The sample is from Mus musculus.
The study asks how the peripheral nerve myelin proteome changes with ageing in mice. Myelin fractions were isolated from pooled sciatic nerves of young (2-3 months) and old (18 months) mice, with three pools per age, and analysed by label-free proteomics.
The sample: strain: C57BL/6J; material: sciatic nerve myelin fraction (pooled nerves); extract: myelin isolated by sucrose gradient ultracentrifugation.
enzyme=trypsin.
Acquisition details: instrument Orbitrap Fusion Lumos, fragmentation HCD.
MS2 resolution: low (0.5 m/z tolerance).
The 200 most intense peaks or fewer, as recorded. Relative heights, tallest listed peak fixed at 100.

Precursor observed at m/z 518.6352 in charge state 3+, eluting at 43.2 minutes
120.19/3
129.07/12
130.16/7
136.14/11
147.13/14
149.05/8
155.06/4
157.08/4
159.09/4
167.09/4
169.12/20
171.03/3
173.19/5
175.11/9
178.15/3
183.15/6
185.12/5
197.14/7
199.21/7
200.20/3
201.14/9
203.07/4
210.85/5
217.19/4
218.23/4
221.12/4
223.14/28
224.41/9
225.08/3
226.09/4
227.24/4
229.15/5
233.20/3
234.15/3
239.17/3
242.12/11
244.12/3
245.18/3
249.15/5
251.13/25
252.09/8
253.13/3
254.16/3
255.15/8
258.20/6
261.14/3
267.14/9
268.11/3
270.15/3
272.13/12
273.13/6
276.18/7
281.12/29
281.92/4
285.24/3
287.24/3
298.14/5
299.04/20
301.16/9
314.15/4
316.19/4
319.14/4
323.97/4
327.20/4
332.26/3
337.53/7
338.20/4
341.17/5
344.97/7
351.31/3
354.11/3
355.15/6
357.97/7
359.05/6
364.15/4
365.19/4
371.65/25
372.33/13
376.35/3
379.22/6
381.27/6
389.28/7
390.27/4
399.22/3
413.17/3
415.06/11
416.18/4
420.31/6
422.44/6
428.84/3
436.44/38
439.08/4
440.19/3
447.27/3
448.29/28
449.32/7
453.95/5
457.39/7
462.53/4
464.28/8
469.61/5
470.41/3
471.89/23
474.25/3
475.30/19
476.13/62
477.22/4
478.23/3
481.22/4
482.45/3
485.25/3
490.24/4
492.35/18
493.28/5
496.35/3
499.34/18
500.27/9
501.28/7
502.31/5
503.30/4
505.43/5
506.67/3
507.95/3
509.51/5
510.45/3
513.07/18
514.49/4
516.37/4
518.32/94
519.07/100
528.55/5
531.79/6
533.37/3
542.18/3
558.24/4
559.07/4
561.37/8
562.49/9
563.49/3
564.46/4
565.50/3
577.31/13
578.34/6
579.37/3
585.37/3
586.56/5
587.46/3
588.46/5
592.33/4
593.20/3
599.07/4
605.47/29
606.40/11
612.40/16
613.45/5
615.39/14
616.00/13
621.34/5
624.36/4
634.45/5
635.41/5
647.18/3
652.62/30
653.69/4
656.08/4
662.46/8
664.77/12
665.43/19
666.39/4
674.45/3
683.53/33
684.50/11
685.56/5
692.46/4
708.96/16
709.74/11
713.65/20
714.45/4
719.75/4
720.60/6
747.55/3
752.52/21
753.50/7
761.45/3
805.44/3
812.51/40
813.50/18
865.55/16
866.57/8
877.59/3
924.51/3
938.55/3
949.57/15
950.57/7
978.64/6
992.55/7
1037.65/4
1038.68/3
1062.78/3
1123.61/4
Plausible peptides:
1) HLGALLHEAIQVPR - 99%
Elemental formula: C70H116N22O18
Monoisotopic mass: 1552.8838 Da
Precursor mass error: -0.0 ppm
Matched intensity: 29%
Cleavages seen: 11 of 13
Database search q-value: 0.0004
Order not shown by the fragments: G3-A4, Q11-V12
Assignments:
y1 175.11
a2 223.14
b2-H2O 233.20
b2 251.13
y2-NH3 255.15
y2 272.13
b7^2+ 371.65
b4 379.22
b8^2+ 436.44
b9^2+ 471.89
y8^2+ 475.30
b5 492.35
b5 isotope 493.28
y4 499.34
b10^2+ 528.55
y9^2+ 531.79
b6 605.47
b6 isotope 606.40
y5 612.40
y5 isotope 613.45
y12^2+ 652.62
y6-H2O 665.43
y6 683.53
y6 isotope 684.50
y13^2+ 708.96
y7 812.51
y7 isotope 813.50
y8 949.57
y8 isotope 950.57